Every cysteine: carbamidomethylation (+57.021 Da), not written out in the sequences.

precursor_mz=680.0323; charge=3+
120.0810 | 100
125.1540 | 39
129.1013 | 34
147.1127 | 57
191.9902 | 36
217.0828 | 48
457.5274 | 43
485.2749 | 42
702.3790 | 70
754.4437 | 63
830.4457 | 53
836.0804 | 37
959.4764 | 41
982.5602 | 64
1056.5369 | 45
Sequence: KDQLLGVIDPEQAENQIK, 0.90
Modified residues: none | Elemental formula: C88H148N24O31 | Calculated monoisotopic mass: 2037.0742 Da | Cleavages seen: 7 of 17 | Protein: Macrolide export protein MacA (macA, P64176) | Taxon: Escherichia coli | Measured neutral mass: 2037.075 Da
Fragment assignments:
129.1013,y1-H2O
147.1127,y1
485.2749,b4
702.3790,y6
754.4437,b7
830.4457,y7
959.4764,y8
982.5602,b9
1056.5369,y9

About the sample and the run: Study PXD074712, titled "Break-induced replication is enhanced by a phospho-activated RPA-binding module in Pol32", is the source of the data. Species listed for the study: Escherichia coli and Saccharomyces cerevisiae. Recorded for this sample: material: recombinant Trx-Pol32 RBM (aa 248-264) fusion protein expressed in E. coli; treatment: in vitro kinase reaction with TAP-tagged Cka2. The protease used was trypsin. Recorded with HCD fragmentation (instrument: Orbitrap Exploris 480).